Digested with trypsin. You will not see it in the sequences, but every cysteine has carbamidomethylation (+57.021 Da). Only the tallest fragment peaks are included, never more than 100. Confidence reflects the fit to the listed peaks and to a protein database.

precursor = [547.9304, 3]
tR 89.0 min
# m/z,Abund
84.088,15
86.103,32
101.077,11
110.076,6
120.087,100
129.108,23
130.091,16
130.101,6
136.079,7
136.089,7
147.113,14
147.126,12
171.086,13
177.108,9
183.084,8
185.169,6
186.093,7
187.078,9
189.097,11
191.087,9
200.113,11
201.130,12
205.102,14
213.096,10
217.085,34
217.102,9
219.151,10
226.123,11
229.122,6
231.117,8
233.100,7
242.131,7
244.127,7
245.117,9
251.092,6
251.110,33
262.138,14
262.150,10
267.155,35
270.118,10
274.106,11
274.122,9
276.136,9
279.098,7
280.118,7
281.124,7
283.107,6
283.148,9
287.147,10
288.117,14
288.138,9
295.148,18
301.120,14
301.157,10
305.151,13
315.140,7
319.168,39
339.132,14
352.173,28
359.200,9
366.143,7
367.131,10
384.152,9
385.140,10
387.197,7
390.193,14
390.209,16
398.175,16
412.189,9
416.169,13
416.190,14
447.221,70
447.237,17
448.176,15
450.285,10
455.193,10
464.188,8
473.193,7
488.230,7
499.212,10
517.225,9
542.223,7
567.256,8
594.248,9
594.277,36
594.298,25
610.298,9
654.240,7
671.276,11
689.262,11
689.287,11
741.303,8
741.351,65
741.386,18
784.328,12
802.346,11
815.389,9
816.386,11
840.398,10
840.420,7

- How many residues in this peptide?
  Peptide length = 16 residues.

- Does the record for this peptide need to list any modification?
  No modifications to list.

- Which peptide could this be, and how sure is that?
  TDAQTGDIVFFGAGDK [99%]

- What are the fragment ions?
  130.091: y1-NH3
147.113: y1
217.085: b2
244.127: y2-H2O
245.117: y2-NH3
262.138: y2
270.118: b3-H2O
274.106: TGD internal
276.136: FGA internal
288.117: b3
301.157: y3-H2O
319.168: y3
390.193: y4
398.175: b4-H2O
412.189: y8-NH3++
416.169: b4
447.221: y5
499.212: b5-H2O
517.225: b5
594.298: y6
671.276: b7-H2O
689.262: b7
741.351: y7
784.328: b8-H2O
802.346: b8
840.420: y8

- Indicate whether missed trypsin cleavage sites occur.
  Zero missed sites.

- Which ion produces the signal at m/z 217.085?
  The peak at m/z 217.085 is the ion b2, which here means the first 2 residues (TD), charge 1+.

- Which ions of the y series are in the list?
  y1, y2, y3, y4, y5, y6, y7 and y8.